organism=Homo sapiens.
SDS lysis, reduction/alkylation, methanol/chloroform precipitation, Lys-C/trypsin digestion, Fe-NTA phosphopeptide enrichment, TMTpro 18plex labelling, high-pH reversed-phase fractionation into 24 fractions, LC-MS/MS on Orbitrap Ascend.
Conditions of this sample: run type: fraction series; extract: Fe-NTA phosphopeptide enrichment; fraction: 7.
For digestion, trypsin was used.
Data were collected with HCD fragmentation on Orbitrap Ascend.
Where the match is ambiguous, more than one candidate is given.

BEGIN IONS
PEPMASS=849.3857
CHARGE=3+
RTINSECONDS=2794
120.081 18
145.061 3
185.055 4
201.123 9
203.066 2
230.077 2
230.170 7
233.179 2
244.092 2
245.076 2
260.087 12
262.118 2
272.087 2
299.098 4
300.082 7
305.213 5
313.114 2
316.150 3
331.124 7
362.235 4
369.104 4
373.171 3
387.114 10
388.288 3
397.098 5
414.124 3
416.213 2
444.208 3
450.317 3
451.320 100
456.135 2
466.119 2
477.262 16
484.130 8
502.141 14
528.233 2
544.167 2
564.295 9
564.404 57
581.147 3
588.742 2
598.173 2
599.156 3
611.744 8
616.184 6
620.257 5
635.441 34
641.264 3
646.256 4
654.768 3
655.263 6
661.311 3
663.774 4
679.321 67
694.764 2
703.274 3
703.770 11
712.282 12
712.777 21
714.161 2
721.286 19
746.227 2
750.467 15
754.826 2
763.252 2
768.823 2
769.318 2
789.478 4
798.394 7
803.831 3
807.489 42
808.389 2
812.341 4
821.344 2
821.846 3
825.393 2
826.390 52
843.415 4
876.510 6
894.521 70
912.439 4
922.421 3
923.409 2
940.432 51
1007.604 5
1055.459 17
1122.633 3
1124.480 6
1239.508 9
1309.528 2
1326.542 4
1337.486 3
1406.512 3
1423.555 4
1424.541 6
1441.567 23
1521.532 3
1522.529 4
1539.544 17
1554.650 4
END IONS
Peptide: [+304.2071]-GDSDFNDS[+79.9663]DSDISGDALK[+304.2071]
Reliability: high
Other possibilities: none in contention
Modifications: a TMTpro tag on the N-terminus, phosphorylation on S8 and a TMTpro tag on K18
Molecular formula: C90[13C]14H163N22[15N]4O45P
Monoisotopic mass: 2545.1354 Da
Precursor error: -0.1 ppm
Explained intensity: 74%
Cleavages seen: 16 of 17
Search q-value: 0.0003
Protein match: Protocadherin-8 (PCDH8, O95206)
Protein's organism: Homo sapiens
Precursor neutral mass: 2545.135 Da
Order not fixed by the main ion series: S8-D9
Peak assignments: 451.320 [y1] | 894.521 [y6] | 679.321 [b4] | 564.404 [y2] | 826.390 [b5] | 940.432 [b6] | 807.489 [y5] | 635.441 [y3] | 1441.567 [b11-H3PO4] | 120.081 [immonium F] | 1539.544 [b11] | 1055.459 [b7] | 477.262 [b2] | 750.467 [y4] | 260.087 [int(SGD)] | 201.123 [int(IS)] | 564.295 [b3] | 1239.508 [b9-H3PO4] | 798.394 [a5] | 331.124 [int(SGDA)] | 876.510 [y6-H2O] | 1124.480 [b8-H3PO4] | 305.213 [tag ion] | 1007.604 [y7] | 1326.542 [b10-H3PO4] | 1554.650 [b12-H3PO4] | 362.235 [b1] | 912.439 [a6] | 185.055 [int(DS-H2O)] | 789.478 [y5-H2O] | 1522.529 [b11-NH3] | 1521.532 [b11-H2O] | 1337.486 [b9] | 1122.633 [y8] | 373.171 [int(DISG)] | 145.061 [int(SG)] | 661.311 [b4-H2O] | 922.421 [b6-H2O] | 1406.512 [b10-H2O] | 316.150 [int(SDI)] | 203.066 [int(DS)] | 244.092 [int(GDA)] | 923.409 [b6-NH3] | 262.118 [int(FN)] | 230.077 [int(ND)]